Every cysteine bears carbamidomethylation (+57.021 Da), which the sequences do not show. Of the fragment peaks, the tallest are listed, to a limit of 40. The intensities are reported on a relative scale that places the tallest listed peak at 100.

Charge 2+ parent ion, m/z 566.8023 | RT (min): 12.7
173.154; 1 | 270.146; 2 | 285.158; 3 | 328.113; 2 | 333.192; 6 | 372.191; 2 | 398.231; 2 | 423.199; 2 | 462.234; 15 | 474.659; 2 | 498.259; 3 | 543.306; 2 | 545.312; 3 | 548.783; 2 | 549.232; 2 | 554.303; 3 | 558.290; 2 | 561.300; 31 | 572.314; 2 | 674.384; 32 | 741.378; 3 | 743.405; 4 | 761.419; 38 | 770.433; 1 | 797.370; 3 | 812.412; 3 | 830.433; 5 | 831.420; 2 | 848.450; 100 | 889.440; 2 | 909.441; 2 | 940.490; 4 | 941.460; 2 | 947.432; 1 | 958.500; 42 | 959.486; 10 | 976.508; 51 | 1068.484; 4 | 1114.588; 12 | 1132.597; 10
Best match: GVQSSLVEGTR
Assignment confidence: very high
Formula: C46H81N15O18; Calculated mass: 1131.5884 Da; Intensity explained: 87%
Interpreted peaks: 285.16 -> b3, 333.19 -> y3, 372.19 -> b4, 462.23 -> y4, 554.30 -> b6-H2O, 558.29 -> prec-NH3++, 561.30 -> y5, 572.31 -> b6, 674.38 -> y6, 743.41 -> y7-H2O, 761.42 -> y7, 830.43 -> y8-H2O, 831.42 -> y8-NH3, 848.45 -> y8, 940.49 -> b10-H2O, 941.46 -> b10-NH3, 958.50 -> b10, 959.49 -> y9-NH3, 976.51 -> y9, 1132.60 -> prec

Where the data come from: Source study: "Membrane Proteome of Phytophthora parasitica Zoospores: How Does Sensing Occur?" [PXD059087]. Biological source: Phytophthora nicotianae. The sample: material: zoospore flagella membrane fraction; time: zoospore stage; medium: V8 liquid medium, then 2% water agar for 7 days, zoospores released in water; extract: membrane-enriched (Mem-PER), SDS-PAGE gel band in-gel tryptic digest. Cleaved with trypsin. The instrument in this experiment was timsTOF Pro.